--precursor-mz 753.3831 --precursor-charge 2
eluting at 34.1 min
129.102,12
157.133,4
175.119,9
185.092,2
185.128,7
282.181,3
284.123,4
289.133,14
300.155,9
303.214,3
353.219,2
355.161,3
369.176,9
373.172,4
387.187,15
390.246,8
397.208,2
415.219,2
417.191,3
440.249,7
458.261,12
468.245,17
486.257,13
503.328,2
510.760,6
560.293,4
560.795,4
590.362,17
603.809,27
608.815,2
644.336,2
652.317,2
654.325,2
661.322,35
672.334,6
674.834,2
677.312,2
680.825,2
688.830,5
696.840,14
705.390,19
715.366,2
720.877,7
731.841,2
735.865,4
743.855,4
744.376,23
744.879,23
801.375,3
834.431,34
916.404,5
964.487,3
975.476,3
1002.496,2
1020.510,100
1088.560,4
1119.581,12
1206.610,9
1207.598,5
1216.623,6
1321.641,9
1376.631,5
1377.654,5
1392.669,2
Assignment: LADSVWEDSLSKR, very high, 99%
PTMs: none | Molecular formula: C65H104N18O23 | Error: -0.3 ppm | Intensity explained: 80% | Neutral mass: 1504.752 Da | Order not shown by the fragments: none
Labelled peaks: {"a2": 157.133, "y1": 175.119, "b2": 185.128, "b3": 300.155, "y2": 303.214, "b4-H2O": 369.176, "internal-ADSV": 373.172, "b4": 387.187, "y3": 390.246, "a5": 458.261, "b5-H2O": 468.245, "b5": 486.257, "y4": 503.328, "y8++": 510.760, "y9++": 560.293, "y9++ 13C": 560.795, "y5": 590.362, "y10++": 603.809, "a6": 644.336, "y11-H2O++": 652.317, "b6-H2O": 654.325, "y11++": 661.322, "b6": 672.334, "y12++": 696.840, "y6": 705.390, "precursor-H2O++": 744.376, "precursor-H2O++ 13C": 744.879, "b7": 801.375, "y7": 834.431, "b8": 916.404, "y8-H2O": 1002.496, "y8": 1020.510, "y9": 1119.581, "y10": 1206.610, "y11": 1321.641, "y12": 1392.669}

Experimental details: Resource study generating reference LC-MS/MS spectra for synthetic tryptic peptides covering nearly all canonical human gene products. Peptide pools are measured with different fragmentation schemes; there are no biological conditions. The sample: run type: standard. Fragmentation method: HCD. Origin: chemical peptide synthesis.